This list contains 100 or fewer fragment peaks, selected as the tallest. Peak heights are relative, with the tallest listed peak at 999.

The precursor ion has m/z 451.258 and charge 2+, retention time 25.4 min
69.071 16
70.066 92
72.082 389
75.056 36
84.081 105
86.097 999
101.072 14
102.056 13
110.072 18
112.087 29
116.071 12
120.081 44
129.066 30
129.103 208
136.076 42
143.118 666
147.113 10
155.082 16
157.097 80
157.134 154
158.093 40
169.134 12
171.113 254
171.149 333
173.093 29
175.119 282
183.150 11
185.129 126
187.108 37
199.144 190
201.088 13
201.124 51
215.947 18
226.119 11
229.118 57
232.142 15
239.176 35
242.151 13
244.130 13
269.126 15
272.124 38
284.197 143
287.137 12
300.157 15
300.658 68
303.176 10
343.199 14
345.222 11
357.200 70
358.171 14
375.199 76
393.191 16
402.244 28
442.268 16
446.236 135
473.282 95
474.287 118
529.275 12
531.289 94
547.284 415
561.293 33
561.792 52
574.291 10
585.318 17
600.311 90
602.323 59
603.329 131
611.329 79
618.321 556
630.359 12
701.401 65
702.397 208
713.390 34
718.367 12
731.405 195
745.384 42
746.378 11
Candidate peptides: {"GIIATAAER": "confident"}
Mods: none; Elemental formula: C38H68N12O13; Theoretical neutral mass: 900.5029 Da; Backbone bonds with an ion: 6 of 8; Species: Frankia alni; Measured neutral mass: 900.501 Da
Fragment matches: 86.10 imm. L/I, 102.06 imm. E, 112.09 imm. R-17, 143.12 a2, 155.08 int(AT-18), 157.13 int(IA-28), 158.09 y1-17, 171.11 b2, 173.09 int(AT), 175.12 y1, 185.13 int(IA), 201.09 int(AE), 226.12 int(ATA-18), 244.13 int(ATA), 284.20 b3, 287.14 y2-17, 300.66 y6-18^2, 357.20 y7-18^2, 358.17 y3-17, 375.20 y3, 446.24 y4, 529.28 y5-18, 547.28 y5, 600.31 y6-18, 618.32 y6, 713.39 y7-18, 731.41 y7
Probable co-eluting peptide: GVDVGEAVR [z=2] - 157.10 b2, 272.12 b3, 345.22 y3, 531.29 y5, 630.36 y6, 745.38 y7

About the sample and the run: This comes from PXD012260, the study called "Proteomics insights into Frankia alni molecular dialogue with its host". The material is from Frankia alni ACN14a. Conditions of this sample: strain: ACN14a. The peptides come from proteins digested with trypsin. Data acquired on Q Exactive.